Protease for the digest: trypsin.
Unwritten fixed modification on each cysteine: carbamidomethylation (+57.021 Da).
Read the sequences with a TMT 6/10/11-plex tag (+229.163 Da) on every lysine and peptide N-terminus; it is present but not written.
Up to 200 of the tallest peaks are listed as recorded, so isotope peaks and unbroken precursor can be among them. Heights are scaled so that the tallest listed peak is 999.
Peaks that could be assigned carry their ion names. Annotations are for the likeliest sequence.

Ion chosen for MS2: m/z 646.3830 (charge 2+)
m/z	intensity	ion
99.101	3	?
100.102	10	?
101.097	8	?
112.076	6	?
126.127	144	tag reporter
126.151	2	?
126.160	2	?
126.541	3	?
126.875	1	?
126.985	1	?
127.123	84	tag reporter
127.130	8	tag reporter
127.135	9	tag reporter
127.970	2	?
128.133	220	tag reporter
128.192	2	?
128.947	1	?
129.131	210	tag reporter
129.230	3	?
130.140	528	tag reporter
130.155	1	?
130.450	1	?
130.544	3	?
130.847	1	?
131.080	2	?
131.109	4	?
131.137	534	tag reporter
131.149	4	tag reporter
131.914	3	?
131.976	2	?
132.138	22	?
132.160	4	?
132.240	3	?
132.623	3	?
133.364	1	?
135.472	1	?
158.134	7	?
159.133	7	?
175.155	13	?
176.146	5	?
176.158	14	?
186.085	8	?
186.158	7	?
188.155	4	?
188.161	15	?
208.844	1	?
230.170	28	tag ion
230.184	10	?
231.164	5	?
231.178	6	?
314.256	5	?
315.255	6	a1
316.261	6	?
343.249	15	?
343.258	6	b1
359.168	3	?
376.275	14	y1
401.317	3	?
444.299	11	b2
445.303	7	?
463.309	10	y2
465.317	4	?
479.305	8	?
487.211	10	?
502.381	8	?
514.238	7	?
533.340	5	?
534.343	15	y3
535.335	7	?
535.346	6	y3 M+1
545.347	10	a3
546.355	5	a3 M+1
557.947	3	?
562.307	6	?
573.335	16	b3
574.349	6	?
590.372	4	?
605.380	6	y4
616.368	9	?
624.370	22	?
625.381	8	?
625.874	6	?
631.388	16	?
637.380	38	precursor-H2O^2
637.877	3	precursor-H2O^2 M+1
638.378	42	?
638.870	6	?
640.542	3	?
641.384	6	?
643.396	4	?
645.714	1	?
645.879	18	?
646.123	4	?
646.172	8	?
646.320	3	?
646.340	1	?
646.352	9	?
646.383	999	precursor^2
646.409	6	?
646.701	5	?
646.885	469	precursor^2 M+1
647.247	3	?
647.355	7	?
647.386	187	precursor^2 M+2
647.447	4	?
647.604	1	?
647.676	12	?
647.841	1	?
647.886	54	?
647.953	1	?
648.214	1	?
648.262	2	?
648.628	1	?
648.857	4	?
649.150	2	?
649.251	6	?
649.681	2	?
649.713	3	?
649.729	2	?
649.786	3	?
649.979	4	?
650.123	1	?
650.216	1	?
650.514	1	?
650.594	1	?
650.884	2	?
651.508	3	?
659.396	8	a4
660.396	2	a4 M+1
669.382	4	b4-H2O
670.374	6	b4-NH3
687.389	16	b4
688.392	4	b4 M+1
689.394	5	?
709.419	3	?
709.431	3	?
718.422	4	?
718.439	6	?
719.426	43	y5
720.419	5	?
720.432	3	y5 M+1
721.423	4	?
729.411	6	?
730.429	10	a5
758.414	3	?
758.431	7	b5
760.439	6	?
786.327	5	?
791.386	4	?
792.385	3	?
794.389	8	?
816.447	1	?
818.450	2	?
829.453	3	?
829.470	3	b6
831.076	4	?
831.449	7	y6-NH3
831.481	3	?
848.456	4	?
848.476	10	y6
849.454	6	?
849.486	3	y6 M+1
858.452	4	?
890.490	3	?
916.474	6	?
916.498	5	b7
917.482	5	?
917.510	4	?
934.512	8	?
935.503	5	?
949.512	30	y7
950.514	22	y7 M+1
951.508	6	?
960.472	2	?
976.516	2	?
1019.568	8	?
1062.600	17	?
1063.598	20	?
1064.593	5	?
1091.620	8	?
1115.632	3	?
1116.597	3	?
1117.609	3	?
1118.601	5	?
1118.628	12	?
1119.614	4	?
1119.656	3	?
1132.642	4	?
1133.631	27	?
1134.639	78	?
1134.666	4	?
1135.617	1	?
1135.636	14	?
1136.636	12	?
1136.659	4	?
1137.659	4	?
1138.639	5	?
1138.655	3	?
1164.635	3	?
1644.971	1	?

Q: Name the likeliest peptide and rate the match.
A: LTENAASK
Chance of being right: 99%

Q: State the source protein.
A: Uncharacterized protein (HaLaN_00029, A0A699YHY1, Haematococcus lacustris), residues 166 to 173.